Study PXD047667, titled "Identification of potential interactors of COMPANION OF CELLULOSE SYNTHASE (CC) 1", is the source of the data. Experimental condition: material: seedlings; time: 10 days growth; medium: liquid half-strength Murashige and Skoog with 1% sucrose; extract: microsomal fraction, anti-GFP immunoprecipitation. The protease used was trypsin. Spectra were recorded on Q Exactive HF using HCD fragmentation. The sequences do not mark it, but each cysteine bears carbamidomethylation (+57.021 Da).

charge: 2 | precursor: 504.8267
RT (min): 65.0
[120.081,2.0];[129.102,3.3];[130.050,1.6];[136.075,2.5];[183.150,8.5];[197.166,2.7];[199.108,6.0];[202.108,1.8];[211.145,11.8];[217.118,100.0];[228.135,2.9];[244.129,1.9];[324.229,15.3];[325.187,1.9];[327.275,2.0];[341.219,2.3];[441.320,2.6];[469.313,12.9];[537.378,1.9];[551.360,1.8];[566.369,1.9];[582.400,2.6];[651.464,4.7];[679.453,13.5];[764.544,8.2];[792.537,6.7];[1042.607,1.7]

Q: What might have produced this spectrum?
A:
1. KLNLPILPT [almost certain]

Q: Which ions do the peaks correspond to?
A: 217.118 [y2], 324.229 [internal LPI], 679.453 [b6], 469.313 [b4], 211.145 [internal LP], 183.150 [internal LP-CO], 764.544 [a7], 792.537 [b7], 199.108 [y2-H2O], 228.135 [internal LN], 441.320 [a4], 341.219 [internal LNL], 325.187 [internal NLP], 566.369 [b5]

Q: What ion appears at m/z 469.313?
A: The peak at m/z 469.313 is b4: the first 4 residues (KLNL), charge 1+.